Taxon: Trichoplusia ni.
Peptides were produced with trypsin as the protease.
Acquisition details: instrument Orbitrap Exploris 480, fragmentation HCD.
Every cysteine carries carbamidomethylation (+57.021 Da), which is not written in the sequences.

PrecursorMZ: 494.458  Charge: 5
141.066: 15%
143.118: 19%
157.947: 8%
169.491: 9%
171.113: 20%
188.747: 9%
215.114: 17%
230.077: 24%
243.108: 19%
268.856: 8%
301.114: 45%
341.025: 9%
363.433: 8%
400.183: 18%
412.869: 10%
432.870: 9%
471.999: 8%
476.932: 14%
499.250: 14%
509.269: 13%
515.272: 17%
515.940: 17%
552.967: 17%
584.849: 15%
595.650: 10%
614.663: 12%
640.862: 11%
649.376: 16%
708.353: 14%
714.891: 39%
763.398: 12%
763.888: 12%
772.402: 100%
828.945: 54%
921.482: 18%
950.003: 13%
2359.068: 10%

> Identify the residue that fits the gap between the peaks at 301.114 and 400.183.
gap=99.069; residue=valine (V); residue mass=99.068

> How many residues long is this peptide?
It has 24 residues.

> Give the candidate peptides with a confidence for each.
NDAVVAGGGAIDMEISRALRTHSK, secure, 99%

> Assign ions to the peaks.
584.849 y10^2+ | 649.376 y11^2+ | 714.891 y12^2+ | 476.932 y12^3+ | 772.402 y13^2+ | 515.272 y13^3+ | 828.945 y14^2+ | 552.967 y14^3+ | 595.650 y16^3+ | 921.482 y17^2+ | 614.663 y17^3+ | 950.003 y18^2+ | 230.077 b2 | 301.114 b3 | 400.183 b4 | 499.250 b5 | 640.862 y11-NH3^2+ | 763.398 y13-H2O^2+ | 763.888 y13-NH3^2+ | 143.118 int AV-CO | 171.113 int AV | 243.108 int AGGG

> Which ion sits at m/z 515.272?
m/z 515.272 is identified as y13^3+, representing the last 13 residues (DMEISRALRTHSK), charge 3+.

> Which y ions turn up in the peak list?
y10, y11, y12, y13, y14, y16, y17 and y18.

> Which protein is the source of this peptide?
T-complex protein 1 subunit eta (LOC113507248, A0A7E5WZQ1), residues 402 to 425.